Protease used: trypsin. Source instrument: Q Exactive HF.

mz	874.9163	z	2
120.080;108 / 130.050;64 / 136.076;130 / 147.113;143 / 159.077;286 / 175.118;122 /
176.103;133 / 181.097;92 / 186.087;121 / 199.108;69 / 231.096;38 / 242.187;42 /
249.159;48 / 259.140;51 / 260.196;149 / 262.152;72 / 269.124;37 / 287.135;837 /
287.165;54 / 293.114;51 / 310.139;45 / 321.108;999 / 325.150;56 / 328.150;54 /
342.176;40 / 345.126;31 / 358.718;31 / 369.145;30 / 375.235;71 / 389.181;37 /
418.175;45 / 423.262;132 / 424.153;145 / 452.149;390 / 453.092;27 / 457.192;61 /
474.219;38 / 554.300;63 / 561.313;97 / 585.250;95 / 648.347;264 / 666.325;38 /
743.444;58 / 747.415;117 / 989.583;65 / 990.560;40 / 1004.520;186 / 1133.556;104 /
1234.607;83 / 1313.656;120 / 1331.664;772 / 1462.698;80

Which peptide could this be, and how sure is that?
TGQMPTEEQVSWLSR
Probability correct: 99%

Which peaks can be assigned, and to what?
175.118 y1, 262.152 y2, 375.235 y3, 561.313 y4, 648.347 y5, 747.415 y6, 1004.520 y8, 1133.556 y9, 1234.607 y10, 1331.664 y11, 666.325 y11^2, 1462.698 y12, 159.077 b2, 287.135 b3, 418.175 b4, 1313.656 y11-H2O, 269.124 b3-H2O, 259.140 a3, 181.097 int PT-H2O, 186.087 int GQ, 199.108 int PT, 231.096 int TE, 310.139 int PTE-H2O, 328.150 int PTE, 457.192 int PTEE, 585.250 int PTEEQ

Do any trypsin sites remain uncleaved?
None were missed.

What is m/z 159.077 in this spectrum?
m/z 159.077 corresponds to b2, i.e. the first 2 residues (TG), charge 1+.